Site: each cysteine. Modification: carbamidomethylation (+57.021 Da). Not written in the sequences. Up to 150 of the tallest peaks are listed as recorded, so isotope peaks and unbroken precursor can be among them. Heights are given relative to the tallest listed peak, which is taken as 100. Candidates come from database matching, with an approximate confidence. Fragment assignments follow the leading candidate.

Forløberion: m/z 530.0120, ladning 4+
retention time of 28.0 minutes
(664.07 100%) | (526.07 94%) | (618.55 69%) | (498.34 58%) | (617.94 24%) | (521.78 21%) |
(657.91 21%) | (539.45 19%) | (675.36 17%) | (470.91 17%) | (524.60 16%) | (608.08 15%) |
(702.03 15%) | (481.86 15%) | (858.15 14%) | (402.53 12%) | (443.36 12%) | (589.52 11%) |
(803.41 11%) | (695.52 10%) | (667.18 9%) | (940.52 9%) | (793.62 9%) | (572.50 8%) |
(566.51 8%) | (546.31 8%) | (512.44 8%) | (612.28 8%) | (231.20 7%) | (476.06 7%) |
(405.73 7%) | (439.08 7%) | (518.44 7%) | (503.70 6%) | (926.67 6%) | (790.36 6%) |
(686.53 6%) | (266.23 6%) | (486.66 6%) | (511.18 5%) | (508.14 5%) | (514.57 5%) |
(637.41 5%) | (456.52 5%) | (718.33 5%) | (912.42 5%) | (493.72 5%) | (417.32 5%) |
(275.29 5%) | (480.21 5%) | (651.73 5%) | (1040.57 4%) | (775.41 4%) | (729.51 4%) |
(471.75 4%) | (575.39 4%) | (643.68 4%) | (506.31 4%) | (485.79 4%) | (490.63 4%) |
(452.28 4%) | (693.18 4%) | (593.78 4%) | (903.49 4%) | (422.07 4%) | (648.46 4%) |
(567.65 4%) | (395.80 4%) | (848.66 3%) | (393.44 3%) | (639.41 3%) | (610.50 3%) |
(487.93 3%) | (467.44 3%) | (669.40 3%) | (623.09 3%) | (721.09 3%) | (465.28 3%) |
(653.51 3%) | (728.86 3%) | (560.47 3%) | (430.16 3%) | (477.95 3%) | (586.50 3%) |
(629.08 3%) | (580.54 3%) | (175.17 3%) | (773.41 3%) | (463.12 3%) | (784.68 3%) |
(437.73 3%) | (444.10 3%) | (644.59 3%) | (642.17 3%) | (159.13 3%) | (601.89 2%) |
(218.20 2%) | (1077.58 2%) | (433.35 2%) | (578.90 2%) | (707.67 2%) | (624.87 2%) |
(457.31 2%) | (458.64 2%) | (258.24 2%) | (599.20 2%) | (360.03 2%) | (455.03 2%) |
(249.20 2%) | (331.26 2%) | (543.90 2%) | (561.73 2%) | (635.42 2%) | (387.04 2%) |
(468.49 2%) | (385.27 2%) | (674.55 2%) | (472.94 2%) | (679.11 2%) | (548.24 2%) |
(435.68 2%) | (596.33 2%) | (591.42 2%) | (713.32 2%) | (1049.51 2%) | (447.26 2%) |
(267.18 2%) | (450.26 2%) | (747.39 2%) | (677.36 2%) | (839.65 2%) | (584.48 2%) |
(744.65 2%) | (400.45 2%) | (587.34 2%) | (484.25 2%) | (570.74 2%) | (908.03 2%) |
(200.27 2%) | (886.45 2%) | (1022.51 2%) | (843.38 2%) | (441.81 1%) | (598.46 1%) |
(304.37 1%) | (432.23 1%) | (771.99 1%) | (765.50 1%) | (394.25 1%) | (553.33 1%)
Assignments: 175.17 is y1; 266.23 is b2; 402.53 is y6(2+); 417.32 is y3; 443.36 is y10(3+) or b7-18(2+); 470.91 is y7(2+); 481.86 is b11(3+); 539.45 is y8(2+); 546.31 is y4; 572.50 is y13(3+); 589.52 is b9(2+); 608.08 is y9(2+); 657.91 is b10(2+); 664.07 is y15(3+) or y10(2+); 675.36 is y5; 790.36 is b6; 793.62 is y12(2+); 803.41 is y6; 858.15 is y13(2+); 903.49 is b7; 940.52 is y7; 1040.57 is b8; 1077.58 is y8
Proposed sequence: KHHEEEIHHHKEEIER
ID confidence: firm, 99%
Other possibilities: none close
Modifications: none
Chemical formula: C90H137N31O29
Calculated mass: 2116.0198 Da
Share of listed intensity explained: 32%
Backbone bonds with an ion: 12 of 15
Neutral mass: 2116.019 Da
Residues the ladder does not order: K1-H2, I14-E15

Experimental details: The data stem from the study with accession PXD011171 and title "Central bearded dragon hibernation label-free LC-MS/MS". Species: Pogona vitticeps. Proteins were cut into peptides with trypsin. Acquisition was done on Orbitrap Fusion Lumos. Fragment tolerance: 0.5 m/z.